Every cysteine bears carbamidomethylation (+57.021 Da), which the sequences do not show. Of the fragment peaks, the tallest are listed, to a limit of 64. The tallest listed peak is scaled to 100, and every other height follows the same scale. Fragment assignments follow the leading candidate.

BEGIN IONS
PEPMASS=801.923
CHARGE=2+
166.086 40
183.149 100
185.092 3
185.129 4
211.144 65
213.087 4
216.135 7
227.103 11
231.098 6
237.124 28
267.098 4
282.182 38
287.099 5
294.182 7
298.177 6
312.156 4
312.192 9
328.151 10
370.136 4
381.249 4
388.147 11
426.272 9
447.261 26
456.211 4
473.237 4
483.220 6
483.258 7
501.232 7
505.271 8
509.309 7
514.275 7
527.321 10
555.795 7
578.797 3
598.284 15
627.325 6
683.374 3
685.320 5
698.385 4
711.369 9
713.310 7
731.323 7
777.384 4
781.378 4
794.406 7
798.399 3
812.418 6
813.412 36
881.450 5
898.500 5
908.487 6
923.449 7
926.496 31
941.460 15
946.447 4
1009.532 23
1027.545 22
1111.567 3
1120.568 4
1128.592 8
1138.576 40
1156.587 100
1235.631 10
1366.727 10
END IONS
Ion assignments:
166.086: y1 +F
237.124: y2 +A
447.261: y4 +PI
216.135: b2 +KS
426.272: b4 +PI
527.321: b5 +T
698.385: b7 +GN
813.412: b8 +D
926.496: b9 +L
1027.545: b10 +T
514.275: b10^2+
1156.587: b11 +E
578.797: b11^2+
627.325: b12^2+ +P
1366.727: b13 +I
509.309: b5-18
908.487: b9-18
1009.532: b10-18
505.271: b10-18^2+
1138.576: b11-18
1235.631: b12-18
898.500: a9
1128.592: a11
183.149: internal-PI-28
185.092: internal-SP
185.129: internal-IA
211.144: internal-PI
213.087: internal-TE-18
227.103: internal-EP
231.098: internal-TE
282.182: internal-PIA
287.099: internal-GND
294.182: internal-PIT-18
298.177: internal-SPI
312.192: internal-PIT
328.151: internal-TEP
388.147: internal-TGND
483.258: internal-PITGN
598.284: internal-PITGND
Suggested sequence: KSPITGNDLTEPIAF (99%)
Mods: none
Elemental formula: C72H115N17O24
Bond coverage: 11 of 14
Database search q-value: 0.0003
Source protein: Glycine--tRNA ligase (gars-1, Q10039)
Precursor neutral mass: 1601.831 Da

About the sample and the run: Derived from Caenorhabditis elegans. Enzyme used for proteolysis: chymotrypsin.